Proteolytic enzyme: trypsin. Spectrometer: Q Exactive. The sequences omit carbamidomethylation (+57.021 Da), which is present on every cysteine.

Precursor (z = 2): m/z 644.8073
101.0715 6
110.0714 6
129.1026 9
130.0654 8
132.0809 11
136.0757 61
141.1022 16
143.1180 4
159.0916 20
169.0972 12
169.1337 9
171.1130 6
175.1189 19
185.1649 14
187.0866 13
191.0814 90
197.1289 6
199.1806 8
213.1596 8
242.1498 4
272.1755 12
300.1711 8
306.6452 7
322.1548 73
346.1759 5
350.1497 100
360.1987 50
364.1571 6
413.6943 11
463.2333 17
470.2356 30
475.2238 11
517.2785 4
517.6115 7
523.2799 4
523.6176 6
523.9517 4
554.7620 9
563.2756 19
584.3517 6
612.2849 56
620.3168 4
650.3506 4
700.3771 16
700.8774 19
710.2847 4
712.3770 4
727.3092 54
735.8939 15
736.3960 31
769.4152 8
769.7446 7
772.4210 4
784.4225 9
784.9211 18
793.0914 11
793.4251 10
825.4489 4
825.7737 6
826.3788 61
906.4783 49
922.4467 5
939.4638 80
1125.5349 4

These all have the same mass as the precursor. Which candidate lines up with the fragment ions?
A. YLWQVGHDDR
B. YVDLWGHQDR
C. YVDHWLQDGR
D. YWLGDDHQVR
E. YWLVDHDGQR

E, i.e. YWLVDHDGQR. Matched b and y ions per candidate: 6 for A, 5 for B, 4 for C, 9 for D and 15 for E.

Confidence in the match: high, 99%
Peak identities: 101.0715 = imm. Q | 110.0714 = imm. H | 136.0757 = imm. Y | 159.0916 = imm. W | 175.1189 = y1 | 185.1649 = internal-LV-CO | 213.1596 = internal-LV | 272.1755 = internal-WL-CO | 300.1711 = internal-WL | 306.6452 = y5 2+ | 322.1548 = a2 | 350.1497 = b2 | 360.1987 = y3 | 364.1571 = y6 2+ | 413.6943 = y7 2+ | 463.2333 = b3 | 470.2356 = y8 2+ | 475.2238 = y4 | 554.7620 = y9-NH3 2+ | 563.2756 = y9 2+ | 612.2849 = y5 | 710.2847 = y6-NH3 | 727.3092 = y6 | 826.3788 = y7 | 939.4638 = y8 | 1125.5349 = y9